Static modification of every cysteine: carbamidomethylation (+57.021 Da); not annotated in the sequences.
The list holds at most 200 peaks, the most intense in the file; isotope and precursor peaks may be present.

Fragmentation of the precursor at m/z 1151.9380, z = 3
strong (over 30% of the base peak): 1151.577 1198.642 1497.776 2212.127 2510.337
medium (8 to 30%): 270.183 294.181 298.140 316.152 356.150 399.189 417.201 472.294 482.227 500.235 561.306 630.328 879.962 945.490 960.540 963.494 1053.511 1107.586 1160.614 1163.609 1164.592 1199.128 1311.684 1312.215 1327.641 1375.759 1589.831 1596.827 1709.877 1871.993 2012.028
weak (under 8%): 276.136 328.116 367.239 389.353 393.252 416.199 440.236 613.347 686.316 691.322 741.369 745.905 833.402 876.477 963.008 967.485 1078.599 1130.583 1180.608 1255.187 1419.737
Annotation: 294.181 (y2+), 393.252 (y3+), 960.540 (y8+), 1160.614 (y10+), 1419.737 (y12+), 1589.831 (y14+), 963.008 (y17++), 2012.028 (y18+), 2212.127 (y20+), 1198.642 (y22++), 1255.187 (y23++), 1375.759 (y25++), 316.152 (b3+), 417.201 (b4+), 945.490 (b8+), 298.140 (b3-H2O+), 399.189 (b4-H2O+), 500.235 (b5-H2O+), 686.316 (b6-H2O+), 1311.684 (b12-H2O+), 1709.877 (b16-H2O+)
Ranked matches: {"DSITTWQILAISLSPTHGICVAEPEEIVVFK": 0.90}
Mass error: +0.6 ppm
Explained intensity: 37%
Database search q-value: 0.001
Precursor neutral mass: 3452.792 Da

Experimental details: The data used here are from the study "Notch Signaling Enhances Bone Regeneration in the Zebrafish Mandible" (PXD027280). The specimen is from Danio rerio. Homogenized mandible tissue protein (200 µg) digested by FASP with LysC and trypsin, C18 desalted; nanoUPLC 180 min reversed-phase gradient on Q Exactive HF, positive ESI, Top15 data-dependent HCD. Recorded for this sample: material: regenerating mandible tissue. Proteins were cut into peptides with trypsin. What were the spectra measured on? Q Exactive HF. Note that fragments of known charge are reported as if singly charged.